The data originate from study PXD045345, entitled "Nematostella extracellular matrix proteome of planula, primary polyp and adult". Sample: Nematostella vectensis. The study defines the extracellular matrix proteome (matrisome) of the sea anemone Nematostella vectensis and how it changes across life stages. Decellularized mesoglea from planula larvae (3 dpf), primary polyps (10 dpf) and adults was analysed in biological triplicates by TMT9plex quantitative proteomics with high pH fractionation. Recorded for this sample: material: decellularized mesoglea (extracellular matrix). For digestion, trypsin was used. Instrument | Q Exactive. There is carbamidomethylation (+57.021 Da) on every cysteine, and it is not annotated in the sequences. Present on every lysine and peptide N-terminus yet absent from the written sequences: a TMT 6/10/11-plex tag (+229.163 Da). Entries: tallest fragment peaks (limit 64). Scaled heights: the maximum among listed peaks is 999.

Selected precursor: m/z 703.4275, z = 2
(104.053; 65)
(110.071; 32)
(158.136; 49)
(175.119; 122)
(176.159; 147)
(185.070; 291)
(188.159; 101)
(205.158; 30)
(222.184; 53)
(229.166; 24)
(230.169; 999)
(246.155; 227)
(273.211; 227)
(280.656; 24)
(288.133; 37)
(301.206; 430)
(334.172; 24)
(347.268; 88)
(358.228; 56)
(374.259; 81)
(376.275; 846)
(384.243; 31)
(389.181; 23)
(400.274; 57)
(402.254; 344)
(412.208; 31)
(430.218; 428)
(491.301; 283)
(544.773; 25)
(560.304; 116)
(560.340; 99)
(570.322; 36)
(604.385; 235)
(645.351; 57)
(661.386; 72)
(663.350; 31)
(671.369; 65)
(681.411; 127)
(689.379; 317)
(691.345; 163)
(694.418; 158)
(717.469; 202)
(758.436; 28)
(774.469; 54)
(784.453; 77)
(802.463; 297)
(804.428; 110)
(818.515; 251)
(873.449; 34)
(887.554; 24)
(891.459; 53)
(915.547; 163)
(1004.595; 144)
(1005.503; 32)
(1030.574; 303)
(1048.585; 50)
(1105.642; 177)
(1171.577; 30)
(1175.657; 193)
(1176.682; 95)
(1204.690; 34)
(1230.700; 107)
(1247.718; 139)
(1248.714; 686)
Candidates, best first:
  ATWTLIDK	99%
PTMs: only the fixed ones
Formula: C60[13C]8H110N12[15N]2O17
Mass error: +1.6 ppm
Matched intensity: 60%
Backbone bonds with an ion: 7 of 7
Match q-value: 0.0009
Observed mass: 1404.840 Da
Peak labels: 376.275 = y1 +K; 491.301 = y2 +D; 604.385 = y3 +I; 717.469 = y4 +L; 818.515 = y5 +T; 1004.595 = y6 +W; 1105.642 = y7 +T; 301.206 = b1 +A; 402.254 = b2 +T; 689.379 = b4 +WT; 802.463 = b5 +L; 915.547 = b6 +I; 1030.574 = b7 +D; 384.243 = b2-H2O; 570.322 = b3-H2O; 671.369 = b4-H2O; 784.453 = b5-H2O; 273.211 = a1; 374.259 = a2; 560.340 = a3; 661.386 = a4; 774.469 = a5; 887.554 = a6; 694.418 = precursor-H2O++; 288.133 = internal TW; 389.181 = internal TWT; 230.169 = intact tag